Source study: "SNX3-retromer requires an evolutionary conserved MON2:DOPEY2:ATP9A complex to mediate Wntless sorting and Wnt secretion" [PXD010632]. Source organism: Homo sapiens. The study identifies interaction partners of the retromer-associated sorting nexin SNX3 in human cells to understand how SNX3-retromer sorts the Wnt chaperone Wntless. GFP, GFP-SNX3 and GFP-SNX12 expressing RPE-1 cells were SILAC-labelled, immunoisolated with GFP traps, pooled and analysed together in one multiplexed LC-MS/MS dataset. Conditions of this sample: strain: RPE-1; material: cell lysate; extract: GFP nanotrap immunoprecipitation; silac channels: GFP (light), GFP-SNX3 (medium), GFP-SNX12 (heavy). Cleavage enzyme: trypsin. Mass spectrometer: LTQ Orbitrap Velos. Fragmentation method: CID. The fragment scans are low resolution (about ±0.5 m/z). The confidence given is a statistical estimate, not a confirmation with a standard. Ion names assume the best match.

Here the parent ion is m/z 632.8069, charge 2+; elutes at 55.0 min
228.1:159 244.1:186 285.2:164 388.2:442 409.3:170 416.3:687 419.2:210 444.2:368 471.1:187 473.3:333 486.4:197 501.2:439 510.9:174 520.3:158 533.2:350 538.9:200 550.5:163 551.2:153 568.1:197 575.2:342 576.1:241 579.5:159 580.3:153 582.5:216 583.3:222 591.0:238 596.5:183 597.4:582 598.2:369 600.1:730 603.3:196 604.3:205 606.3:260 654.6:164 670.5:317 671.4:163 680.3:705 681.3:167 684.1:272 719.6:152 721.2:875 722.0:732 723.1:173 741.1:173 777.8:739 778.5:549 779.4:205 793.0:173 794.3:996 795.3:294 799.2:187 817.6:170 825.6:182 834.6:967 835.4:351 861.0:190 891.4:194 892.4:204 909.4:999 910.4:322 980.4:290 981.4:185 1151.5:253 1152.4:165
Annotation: 285.2 b3+; 419.2 y3+; 471.1 b5+; 533.2 y4+; 680.3 y5+; 681.3 y5+ iso1; 794.3 y6+; 795.3 y6+ iso1; 891.4 y7-H2O+; 909.4 y7+; 910.4 y7+ iso1; 980.4 y8+; 981.4 y8+ iso1; 1151.5 y10+; 1152.4 y10+ iso1
Suggested sequence: LGNADNFNYTK(+8.01) (firm, 99%)
Modifications: a heavy SILAC label on K11
Elemental formula: C49[13C]6H81N13[15N]2O19
Monoisotopic mass: 1263.5975 Da
Precursor error: +1.4 ppm
Matched intensity: 27%
Backbone bonds with an ion: 7 of 10
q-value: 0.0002
Protein match: Unconventional myosin-Va (MYO5A, Q9Y4I1)
Position in protein: 279-289
Species: Homo sapiens
Precursor neutral mass: 1263.599 Da
Stretches of unproven order: G2-N3, Y9-K11